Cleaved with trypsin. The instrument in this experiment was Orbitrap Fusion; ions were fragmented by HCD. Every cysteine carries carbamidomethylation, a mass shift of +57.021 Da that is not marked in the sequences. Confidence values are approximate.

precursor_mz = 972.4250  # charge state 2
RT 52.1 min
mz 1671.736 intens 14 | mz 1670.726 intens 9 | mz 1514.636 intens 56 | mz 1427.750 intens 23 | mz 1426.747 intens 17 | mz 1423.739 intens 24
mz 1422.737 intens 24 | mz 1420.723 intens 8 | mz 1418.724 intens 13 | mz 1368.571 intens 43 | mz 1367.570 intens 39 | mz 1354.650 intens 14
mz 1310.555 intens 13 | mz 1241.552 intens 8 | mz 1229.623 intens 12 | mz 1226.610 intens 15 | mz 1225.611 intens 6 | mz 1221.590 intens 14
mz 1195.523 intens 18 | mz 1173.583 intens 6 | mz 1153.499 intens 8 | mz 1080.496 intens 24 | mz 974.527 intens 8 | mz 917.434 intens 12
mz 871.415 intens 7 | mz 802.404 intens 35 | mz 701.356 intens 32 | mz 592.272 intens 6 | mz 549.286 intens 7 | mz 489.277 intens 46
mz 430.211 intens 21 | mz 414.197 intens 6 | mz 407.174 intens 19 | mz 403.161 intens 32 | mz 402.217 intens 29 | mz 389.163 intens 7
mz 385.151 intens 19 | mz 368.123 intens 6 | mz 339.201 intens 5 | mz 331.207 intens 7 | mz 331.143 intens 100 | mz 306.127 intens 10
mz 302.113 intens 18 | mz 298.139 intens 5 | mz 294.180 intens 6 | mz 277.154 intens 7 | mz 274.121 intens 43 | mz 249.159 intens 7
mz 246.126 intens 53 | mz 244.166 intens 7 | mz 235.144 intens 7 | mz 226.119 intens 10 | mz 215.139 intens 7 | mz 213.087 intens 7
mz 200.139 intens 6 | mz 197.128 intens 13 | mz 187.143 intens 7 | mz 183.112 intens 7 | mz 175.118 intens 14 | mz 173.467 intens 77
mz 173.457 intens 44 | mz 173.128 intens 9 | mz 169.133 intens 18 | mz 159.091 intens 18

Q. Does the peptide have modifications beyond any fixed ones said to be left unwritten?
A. Nope.

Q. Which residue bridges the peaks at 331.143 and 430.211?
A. Difference 99.068, in line with valine (V) (residue mass 99.068).

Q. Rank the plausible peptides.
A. CLGVFGDDYDTPDGTGVR [99%]

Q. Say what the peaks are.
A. {"175.118": "y1", "213.087": "internal-PD", "246.126": "a2", "274.121": "b2", "331.143": "b3", "331.207": "y3", "402.217": "a4", "430.211": "b4", "489.277": "y5", "701.356": "y7", "802.404": "y8", "917.434": "y9", "1080.496": "y10", "1195.523": "y11", "1310.555": "y12", "1367.570": "y13", "1368.571": "y13 iso1", "1514.636": "y14", "1670.726": "y16", "1671.736": "y16 iso1"}

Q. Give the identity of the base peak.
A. Peak at m/z 331.143, assigned b3: the first 3 residues (CLG), charge 1+.